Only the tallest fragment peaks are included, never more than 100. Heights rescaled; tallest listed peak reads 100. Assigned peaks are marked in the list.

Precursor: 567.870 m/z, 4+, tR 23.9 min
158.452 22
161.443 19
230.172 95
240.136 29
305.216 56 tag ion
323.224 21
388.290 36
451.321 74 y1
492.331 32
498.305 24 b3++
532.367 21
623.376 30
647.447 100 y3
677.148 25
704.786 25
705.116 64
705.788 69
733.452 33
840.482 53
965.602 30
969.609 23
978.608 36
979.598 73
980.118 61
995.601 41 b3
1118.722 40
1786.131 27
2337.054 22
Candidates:
1) [+304.2071]-EK[+304.2071]EPPK[+304.2071]PVK[+304.2071]: 90%
Mods: a TMTpro tag on the N-terminus, a TMTpro tag on K2, a TMTpro tag on K6 and a TMTpro tag on K9
Chemical formula: C80[13C]28H182N16[15N]8O26
Theoretical neutral mass: 2267.4359 Da
Bonds covered: 3 of 8
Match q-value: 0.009
Organism: Mus musculus
Residues whose order the peaks leave open: E1-E3, P4-K6, P7-V8

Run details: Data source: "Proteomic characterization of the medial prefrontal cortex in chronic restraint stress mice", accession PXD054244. Species sampled: Mus musculus. Sample details: material: medial prefrontal cortex. Proteins were cut into peptides with trypsin. The measurements were made on Orbitrap Fusion Lumos.